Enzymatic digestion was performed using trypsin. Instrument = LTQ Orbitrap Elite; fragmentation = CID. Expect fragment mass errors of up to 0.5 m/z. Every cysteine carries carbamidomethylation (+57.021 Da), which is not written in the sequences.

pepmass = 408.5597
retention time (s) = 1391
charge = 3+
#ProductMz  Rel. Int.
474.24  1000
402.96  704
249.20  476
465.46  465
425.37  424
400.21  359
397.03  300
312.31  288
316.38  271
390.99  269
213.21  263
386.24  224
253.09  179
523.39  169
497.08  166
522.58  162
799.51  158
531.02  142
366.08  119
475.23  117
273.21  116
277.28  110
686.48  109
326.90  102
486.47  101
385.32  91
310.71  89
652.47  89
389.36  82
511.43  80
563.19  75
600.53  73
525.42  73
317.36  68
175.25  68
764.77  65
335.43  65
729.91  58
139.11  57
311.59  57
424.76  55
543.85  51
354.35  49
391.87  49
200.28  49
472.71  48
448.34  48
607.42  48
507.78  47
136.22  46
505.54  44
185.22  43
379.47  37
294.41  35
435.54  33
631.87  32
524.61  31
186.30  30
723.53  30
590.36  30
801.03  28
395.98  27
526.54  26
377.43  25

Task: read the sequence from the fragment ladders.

Precursor at m/z 408.5597 and 3+, hence neutral mass 1222.657 Da.

y series, read from the C-terminus, beginning at water plus a proton (19.018):
y1 175.25: +156.23 = R
y2 312.31: +137.06 = H
y3 425.37: +113.06 = L/I
y5 652.47: +227.10 = perhaps A + R, or K/Q + V, or L/I + N (order unknown)
y6 723.53: +71.06 = A
Delta (MH+ - last y): 500.13 = a stretch that the mass alone does not identify

b-ion ladder, read starting at the N-terminus, from a single proton (1.007):
b2 277.28: +276.27 = perhaps E + F, or E + M(+15.99), or L/I + Y (order unknown)
b 686.48: +409.20 = a stretch that the mass alone does not identify
b 799.51: +113.03 = L/I
From the last b ion to the whole peptide (MH+ - H2O): 406.14 = a stretch that the mass alone does not identify

Given the precursor mass, the b ion at 277.28 and the y ion at 723.53 break bonds that are 223.86 apart: perhaps H + S (order unknown)
Given the precursor mass, the b ion at 686.48 and the y ion at 652.47 break bonds that are 114.28 apart: N

Sequence with mass gaps: <276.27><223.86>ANLLHR. Each L may be isoleucine.

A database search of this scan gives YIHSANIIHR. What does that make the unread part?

276.27: YI, 276.147 by calculation
223.86: HS, 224.091 by calculation
The whole peptide comes to 1222.657 Da, against 1222.657 measured.

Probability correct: 95%
Fragment assignments:
  175.25 y1
  213.21 y3 2+
  249.20 a2
  277.28 b2
  312.31 y2
  326.90 y5 2+
  386.24 a3
  397.03 y7-H2O 2+
  400.21 b7 2+
  402.96 precursor-H2O 3+
  425.37 y3
  465.46 y8-H2O 2+
  474.24 y8 2+
  525.42 b9 2+
  531.02 y9 2+
  652.47 y5
  686.48 b6
  723.53 y6
  799.51 b7